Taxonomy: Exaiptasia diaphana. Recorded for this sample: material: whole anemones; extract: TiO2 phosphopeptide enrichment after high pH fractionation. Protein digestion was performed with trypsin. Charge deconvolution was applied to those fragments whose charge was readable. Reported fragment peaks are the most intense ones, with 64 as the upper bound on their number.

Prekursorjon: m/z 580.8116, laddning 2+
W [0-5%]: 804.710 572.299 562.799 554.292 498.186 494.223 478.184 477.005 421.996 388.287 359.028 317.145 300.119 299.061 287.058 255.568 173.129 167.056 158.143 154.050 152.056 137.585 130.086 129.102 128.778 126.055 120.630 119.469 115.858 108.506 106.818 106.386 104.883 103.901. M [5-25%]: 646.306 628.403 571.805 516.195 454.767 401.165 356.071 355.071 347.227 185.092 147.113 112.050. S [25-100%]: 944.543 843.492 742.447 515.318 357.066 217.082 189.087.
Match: SETTNIPASIK (near certain, 99%)
Mods: none
Formula: C49H85N13O19
Monoisotopic mass: 1159.6085 Da
Precursor error: +0.2 ppm
Intensity explained: 68%
Bonds covered: 7 of 10
From protein: Calx-beta domain-containing protein (A0A913X3T9)
Protein positions: 106-116
Observed mass: 1159.609 Da
Labelled peaks:
147.11  y1
347.23  y3
515.32  y5
628.40  y6
742.45  y7
843.49  y8
944.54  y9
217.08  b2
646.31  b6
129.10  y1-H2O
130.09  y1-NH3
300.12  b3-H2O
401.17  b4-H2O
516.20  b5-NH3
189.09  a2
571.81  precursor-H2O++
572.30  precursor-NH3++
317.15  internal TTN